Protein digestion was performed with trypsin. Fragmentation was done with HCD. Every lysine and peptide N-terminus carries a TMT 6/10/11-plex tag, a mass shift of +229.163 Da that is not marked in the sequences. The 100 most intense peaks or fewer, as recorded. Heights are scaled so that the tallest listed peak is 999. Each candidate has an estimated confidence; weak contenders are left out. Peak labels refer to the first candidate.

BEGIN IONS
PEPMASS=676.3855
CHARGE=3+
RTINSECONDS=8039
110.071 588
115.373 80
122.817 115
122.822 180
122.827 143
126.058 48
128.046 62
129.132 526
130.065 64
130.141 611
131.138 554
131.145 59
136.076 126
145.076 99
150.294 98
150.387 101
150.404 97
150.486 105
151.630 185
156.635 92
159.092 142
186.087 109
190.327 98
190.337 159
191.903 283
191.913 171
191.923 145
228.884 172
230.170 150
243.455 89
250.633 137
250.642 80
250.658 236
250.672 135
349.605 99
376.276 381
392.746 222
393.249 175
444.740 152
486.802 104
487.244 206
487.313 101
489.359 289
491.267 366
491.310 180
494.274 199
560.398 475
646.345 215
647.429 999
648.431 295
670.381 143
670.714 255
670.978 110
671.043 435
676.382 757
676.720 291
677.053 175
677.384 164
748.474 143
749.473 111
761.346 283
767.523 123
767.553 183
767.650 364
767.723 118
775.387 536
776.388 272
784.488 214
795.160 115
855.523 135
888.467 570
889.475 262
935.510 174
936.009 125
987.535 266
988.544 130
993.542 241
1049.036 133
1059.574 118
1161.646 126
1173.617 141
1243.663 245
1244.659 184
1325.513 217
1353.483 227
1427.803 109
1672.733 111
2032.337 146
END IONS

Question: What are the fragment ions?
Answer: 376.276 is y1 +K; 489.359 is y2 +L; 560.398 is y3 +A; 647.429 is y4 +S; 784.488 is y5 +H; 392.746 is y5²⁺; 855.523 is y6 +A; 646.345 is b4; 775.387 is b5 +E; 888.467 is b6 +L; 987.535 is b7 +V; 1243.663 is b10 +ANA; 670.381 is precursor-H2O³⁺; 670.714 is precursor-NH3³⁺; 676.382 is precursor³⁺; 110.071 is Imm-H; 230.170 is tag ion; 129.132 is reporter; 130.141 is reporter; 131.138 is reporter; 131.145 is reporter; 393.249 is y5²⁺+i; 648.431 is y4+i; 671.043 is precursor-NH3³⁺+i; 676.720 is precursor³⁺+i; 677.053 is precursor³⁺+2i; 677.384 is precursor³⁺+3i; 776.388 is b5+i; 889.475 is b6+i; 988.544 is b7+i; 1244.659 is b10+i

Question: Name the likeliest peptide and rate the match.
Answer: GMIDELVANAHSALK (99%)

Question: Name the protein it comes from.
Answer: Aldehyde-alcohol dehydrogenase (BWR10_03540, A0AAQ2N5M3), residues 16 to 30 (shared; other genes: 1).

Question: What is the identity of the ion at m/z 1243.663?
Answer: The ion b10 gives the peak at m/z 1243.663; it corresponds to the first 10 residues (GMIDELVANA), charge 1+.

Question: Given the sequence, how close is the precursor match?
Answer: Since the calculated m/z is 676.3835, the error works out to +2.9 ppm.